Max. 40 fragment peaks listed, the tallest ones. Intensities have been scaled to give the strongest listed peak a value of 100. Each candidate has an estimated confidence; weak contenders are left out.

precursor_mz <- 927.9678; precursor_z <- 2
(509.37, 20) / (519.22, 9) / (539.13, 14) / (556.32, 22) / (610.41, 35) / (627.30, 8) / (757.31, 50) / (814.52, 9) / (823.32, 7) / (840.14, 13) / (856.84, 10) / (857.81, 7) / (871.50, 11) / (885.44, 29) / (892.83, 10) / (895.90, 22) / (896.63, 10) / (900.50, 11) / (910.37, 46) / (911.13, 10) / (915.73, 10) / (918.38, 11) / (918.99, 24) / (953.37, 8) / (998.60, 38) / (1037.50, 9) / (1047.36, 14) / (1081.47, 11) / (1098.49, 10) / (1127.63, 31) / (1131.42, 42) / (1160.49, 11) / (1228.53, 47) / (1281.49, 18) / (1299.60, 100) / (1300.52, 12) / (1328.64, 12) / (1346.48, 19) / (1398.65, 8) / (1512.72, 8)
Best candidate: LNDNVATELQFTNFTK - 99%
Intensity explained: 66%; Bonds covered: 12 of 15; Neutral mass: 1853.921 Da; Order taken from the database: N13-K16
Explained peaks:
ion	m/z
y4	509.37
b5-NH3	539.13
b5	556.32
y5	610.41
b6	627.30
y6	757.31
y14 2+	814.52
y15 2+	871.50
y7	885.44
parent-H2O 2+	918.99
b9-NH3	953.37
y8	998.60
b10-NH3	1081.47
b10	1098.49
y9	1127.63
y10	1228.53
y11	1299.60
y11 isotope	1300.52
b12-H2O	1328.64
b12	1346.48
y12	1398.65
y13	1512.72

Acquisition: The study's record names Bathymodiolus thermophilus and Bathymodiolus azoricus. The sample: material: gill tissue. Proteolysis was carried out with trypsin. Fragment masses are of low resolution, good to about 0.5 m/z.